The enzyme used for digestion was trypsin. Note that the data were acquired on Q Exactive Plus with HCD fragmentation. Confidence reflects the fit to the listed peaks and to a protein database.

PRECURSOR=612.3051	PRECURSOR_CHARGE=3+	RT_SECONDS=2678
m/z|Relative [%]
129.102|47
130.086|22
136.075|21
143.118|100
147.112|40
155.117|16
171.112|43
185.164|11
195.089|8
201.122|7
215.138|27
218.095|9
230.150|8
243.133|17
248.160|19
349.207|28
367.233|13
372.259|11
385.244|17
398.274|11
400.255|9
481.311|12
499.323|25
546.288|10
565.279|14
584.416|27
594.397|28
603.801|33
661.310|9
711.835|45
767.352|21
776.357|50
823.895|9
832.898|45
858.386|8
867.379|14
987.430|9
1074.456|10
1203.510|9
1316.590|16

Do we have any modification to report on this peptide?
Modifications to report: none.

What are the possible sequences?
AVIETDDREQITDTTK
Posterior probability: 0.99

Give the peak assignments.
- 147.112: y1
- 248.160: y2
- 349.207: y3
- 565.279: y5
- 546.288: y9^2+
- 603.801: y10^2+
- 661.310: y11^2+
- 711.835: y12^2+
- 776.357: y13^2+
- 832.898: y14^2+
- 171.112: b2
- 129.102: y1-H2O
- 130.086: y1-NH3
- 230.150: y2-H2O
- 767.352: y13-H2O^2+
- 823.895: y14-H2O^2+
- 143.118: a2
- 215.138: internal-IT
- 243.133: internal-IE